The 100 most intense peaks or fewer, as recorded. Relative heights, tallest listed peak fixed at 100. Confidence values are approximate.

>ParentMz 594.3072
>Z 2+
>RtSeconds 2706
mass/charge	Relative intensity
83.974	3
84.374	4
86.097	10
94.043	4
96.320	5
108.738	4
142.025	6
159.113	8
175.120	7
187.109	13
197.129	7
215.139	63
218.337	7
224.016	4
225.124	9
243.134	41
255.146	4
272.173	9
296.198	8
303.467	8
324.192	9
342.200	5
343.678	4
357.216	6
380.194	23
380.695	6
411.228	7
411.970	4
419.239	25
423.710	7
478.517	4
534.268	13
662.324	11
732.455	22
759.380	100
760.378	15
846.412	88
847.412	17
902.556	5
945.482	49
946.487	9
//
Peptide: ELVSPQDFPR 99%
Modified residues: none; Theoretical neutral mass: 1186.5982 Da; Intensity explained: 84%; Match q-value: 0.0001; From protein: Uncharacterized protein, isoform G (Dmel\CG12065, A0A6H2EDG9); Residues: 187-196; Organism: Drosophila melanogaster
Fragment annotation:
86.097 → imm. L/I
159.113 → internal-VS-CO
175.120 → y1
187.109 → internal-VS
215.139 → a2
225.124 → b2-H2O
243.134 → b2
255.146 → y2-NH3
272.173 → y2
324.192 → b3-H2O
342.200 → b3
380.194 → y6++
380.695 → y6++ iso1
411.228 → b4-H2O
419.239 → y3
423.710 → y7++
534.268 → y4
662.324 → y5
759.380 → y6
760.378 → y6 iso1
846.412 → y7
847.412 → y7 iso1
945.482 → y8
946.487 → y8 iso1

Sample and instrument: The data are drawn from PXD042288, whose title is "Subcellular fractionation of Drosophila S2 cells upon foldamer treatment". The origin of the sample is Drosophila melanogaster. Experimental condition: material: cultured cells; medium: Schneider's Drosophila medium; time: 48 h. The protein sample was treated with trypsin for digestion. Precursors were fragmented using HCD; instrument: Q Exactive HF.